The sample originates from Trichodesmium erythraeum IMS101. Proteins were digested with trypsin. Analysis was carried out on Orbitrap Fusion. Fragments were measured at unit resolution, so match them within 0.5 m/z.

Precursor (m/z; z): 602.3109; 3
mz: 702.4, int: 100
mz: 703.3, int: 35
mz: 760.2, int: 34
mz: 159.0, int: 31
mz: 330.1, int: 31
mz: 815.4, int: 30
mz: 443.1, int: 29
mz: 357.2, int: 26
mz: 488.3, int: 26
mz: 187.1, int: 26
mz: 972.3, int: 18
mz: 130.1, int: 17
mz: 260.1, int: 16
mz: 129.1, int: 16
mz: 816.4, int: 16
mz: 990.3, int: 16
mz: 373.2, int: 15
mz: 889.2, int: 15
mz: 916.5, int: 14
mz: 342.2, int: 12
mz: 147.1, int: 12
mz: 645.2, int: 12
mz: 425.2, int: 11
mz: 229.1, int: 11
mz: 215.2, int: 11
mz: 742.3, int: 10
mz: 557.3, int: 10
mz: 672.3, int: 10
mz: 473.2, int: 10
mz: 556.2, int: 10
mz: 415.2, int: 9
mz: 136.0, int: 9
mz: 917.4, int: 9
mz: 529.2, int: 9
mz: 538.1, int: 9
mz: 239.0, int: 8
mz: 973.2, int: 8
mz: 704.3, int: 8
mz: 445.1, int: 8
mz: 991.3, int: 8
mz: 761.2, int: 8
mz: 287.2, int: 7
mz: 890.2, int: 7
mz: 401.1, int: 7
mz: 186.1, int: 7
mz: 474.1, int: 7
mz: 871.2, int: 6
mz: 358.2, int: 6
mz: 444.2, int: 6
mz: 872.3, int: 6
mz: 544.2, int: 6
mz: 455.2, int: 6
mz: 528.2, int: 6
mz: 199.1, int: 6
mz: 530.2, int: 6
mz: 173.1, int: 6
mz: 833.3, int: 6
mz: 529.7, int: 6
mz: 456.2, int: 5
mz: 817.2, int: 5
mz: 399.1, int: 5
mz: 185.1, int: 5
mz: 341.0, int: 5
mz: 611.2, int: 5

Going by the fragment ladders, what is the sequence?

At charge 3+, a precursor m/z of 602.3109 gives a neutral mass of 1803.911 Da.

y series, C-terminal residue first, counted from water plus a proton (19.018):
y1 147.1: +128.1 = K/Q
y2 260.1: +113.0 = L/I
y3 373.2: +113.1 = L/I
y4 488.3: +115.1 = D
y6 702.4: +214.1 = a gap that fits D + V, or L/I + T (order open)
y7 815.4: +113.0 = L/I
y8 916.5: +101.1 = T
Remainder from the last y ion to MH+: 888.4 = residues not identified by this step

b series from the N-terminal end, starting value H+ (1.007):
b2 159.0: +158.0 = a gap that fits A + S, or G + T (order open)
b3 287.2: +128.2 = K/Q
b(n) 473.2: +186.0 = a gap that fits W, or A + D, or E + G, or S + V (order open)
b(n) 530.2: +57.0 = G
b(n) 645.2: +115.0 = D
b(n) 760.2: +115.0 = D
b(n) 889.2: +129.0 = E
b(n) 990.3: +101.1 = T

These steps get as far as [gap 158.0](K/Q)[gap 186.0]GDDETL[gap 214.1]DLL(K/Q), leaving the gaps open. Read L as L or I.

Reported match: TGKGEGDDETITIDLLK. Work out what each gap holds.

158.0: TG, 158.069 by calculation
186.0: GE, 186.064 by calculation
214.1: TI, 214.132 by calculation
The peptide's calculated mass is 1803.910 Da.

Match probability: 0.99
Ion assignments: 129.1 y1-H2O | 147.1 y1 | 159.0 b2 | 187.1 y3++ | 260.1 y2 | 287.2 b3 | 373.2 y3 | 455.2 b5-H2O | 473.2 b5 | 488.3 y4 | 530.2 b6 | 645.2 b7 | 702.4 y6 | 703.3 y6 iso1 | 742.3 b8-H2O | 760.2 b8 | 761.2 b8 iso1 | 815.4 y7 | 816.4 y7 iso1 | 871.2 b9-H2O | 889.2 b9 | 890.2 b9 iso1 | 916.5 y8 | 917.4 y8 iso1 | 972.3 b10-H2O | 973.2 b10-H2O iso1 | 990.3 b10 | 991.3 b10 iso1